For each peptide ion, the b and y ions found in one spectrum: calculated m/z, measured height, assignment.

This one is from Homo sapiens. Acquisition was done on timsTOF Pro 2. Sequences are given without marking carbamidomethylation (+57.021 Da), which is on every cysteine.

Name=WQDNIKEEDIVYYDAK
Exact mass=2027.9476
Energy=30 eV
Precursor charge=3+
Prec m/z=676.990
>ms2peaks
1271.590/14 "b10"
986.483/32 "y8"
941.928/38 "b15²⁺"
921.941/24 "y15²⁺"
914.437/31 "b7"
871.456/28 "y7"
857.912/41 "y14²⁺"
800.399/47 "y13²⁺"
758.372/29 "y6"
743.377/21 "y12²⁺"
686.835/13 "y11²⁺"
685.833/54 "b11²⁺"
659.304/29 "y5"
657.299/21 "b5"
636.299/53 "b10²⁺"
622.788/79 "y10²⁺"
579.757/100 "b9²⁺"
496.240/31 "y4"
379.690/53 "y6²⁺"
315.145/49 "b2"
218.150/42 "y2"
$$$$

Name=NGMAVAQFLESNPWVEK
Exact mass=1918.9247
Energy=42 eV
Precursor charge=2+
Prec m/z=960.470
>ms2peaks
1447.722/38 "y12"
1376.684/32 "y11"
1248.626/63 "y10"
1061.508/47 "b10"
859.431/69 "y7"
672.313/55 "b7"
658.356/48 "y5"
544.255/49 "b6"
473.218/27 "b5"
375.224/100 "y3"
374.149/90 "b4"
276.155/93 "y2"
$$$$

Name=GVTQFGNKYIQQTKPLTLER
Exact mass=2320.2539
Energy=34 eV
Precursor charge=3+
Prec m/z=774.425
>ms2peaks
995.495/22 "b9"
968.536/58 "y16²⁺"
957.573/22 "y8"
895.002/22 "y15²⁺"
856.525/23 "y7"
728.430/42 "y6"
704.336/52 "b7"
479.290/100 "y8²⁺"
$$$$

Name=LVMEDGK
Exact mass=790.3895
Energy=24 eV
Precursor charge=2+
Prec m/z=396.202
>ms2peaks
678.313/49 "y6"
579.244/100 "y5"
448.204/61 "y4"
319.161/40 "y3"
204.134/64 "y2"
$$$$

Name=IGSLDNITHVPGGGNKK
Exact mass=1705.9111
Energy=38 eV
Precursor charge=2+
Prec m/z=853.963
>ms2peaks
1107.627/19 "y11"
1050.558/40 "b10"
994.543/35 "y10"
951.489/33 "b9"
893.495/24 "y9"
814.430/45 "b8"
756.436/27 "y8"
713.383/18 "b7"
657.368/100 "y7"
503.294/40 "y5"
486.256/7 "b5"
$$$$